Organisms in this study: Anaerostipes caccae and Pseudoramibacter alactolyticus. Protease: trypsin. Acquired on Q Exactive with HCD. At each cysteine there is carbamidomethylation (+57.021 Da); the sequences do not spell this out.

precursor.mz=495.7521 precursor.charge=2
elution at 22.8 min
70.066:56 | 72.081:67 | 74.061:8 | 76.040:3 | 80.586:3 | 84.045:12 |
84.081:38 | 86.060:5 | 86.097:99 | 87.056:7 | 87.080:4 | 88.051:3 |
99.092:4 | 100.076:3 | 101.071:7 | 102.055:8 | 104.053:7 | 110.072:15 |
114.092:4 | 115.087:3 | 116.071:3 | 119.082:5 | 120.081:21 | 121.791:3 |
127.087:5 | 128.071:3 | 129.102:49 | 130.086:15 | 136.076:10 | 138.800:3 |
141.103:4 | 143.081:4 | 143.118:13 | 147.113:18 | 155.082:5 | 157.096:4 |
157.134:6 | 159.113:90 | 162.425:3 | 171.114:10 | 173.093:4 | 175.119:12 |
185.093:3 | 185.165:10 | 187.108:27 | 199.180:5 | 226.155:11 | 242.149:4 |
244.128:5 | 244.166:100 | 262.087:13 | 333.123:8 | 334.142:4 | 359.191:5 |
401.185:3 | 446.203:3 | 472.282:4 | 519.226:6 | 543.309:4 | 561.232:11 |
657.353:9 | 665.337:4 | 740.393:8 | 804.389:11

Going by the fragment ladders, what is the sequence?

The precursor ion (m/z 495.7521, charge 2+) has a neutral mass of 989.490 Da.

y ladder as read from the C-terminus, with water plus a proton (19.018) as the base:
y1 147.113: +128.095 = K
y2 244.166: +97.053 = P
y3 359.191: +115.025 = D
y4 472.282: +113.091 = L/I
y5 543.309: +71.027 = A
y6 657.353: +114.044 = N
y7 804.389: +147.036 = M(+15.99)
What remains between the final y ion and the whole peptide (MH+)? 186.11 = a gap consistent with S + V

In the b series, reading runs from the N-terminus and begins at a proton (1.007):
b2 187.108: +186.101 = a gap consistent with S + V
b3 334.142: +147.034 = M(+15.99)
b5 519.226: +185.084 = a gap consistent with A + N, or G + Q

Together the steps give [186.101 Da]M(+15.99)NALDPK, with each open stretch written as its mass. I and L are not distinguished.

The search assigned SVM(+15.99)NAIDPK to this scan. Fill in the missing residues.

SV weighs 186.100, for the gap of 186.101.
Its calculated mass is 989.485 Da, and the precursor gives 989.490.

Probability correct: 99%
Peak identities: y2 at 244.166; L/I immonium at 86.097; a2 at 159.113; V immonium at 72.081; P immonium at 70.066; y1-H2O at 129.102; K-NH3 immonium at 84.081; b2 at 187.108; y1 at 147.113; y1-NH3 at 130.086; int(M(+15.99)N) at 262.087; y7 at 804.389; y2-H2O at 226.155; y6 at 657.353; y7-CH4SO at 740.393; int(M(+15.99)NA) at 333.123; M immonium at 104.053; N immonium at 87.056; b5 at 519.226; y3 at 359.191; y5 at 543.309; y4 at 472.282; b3 at 334.142; int(M(+15.99)NAI) at 446.203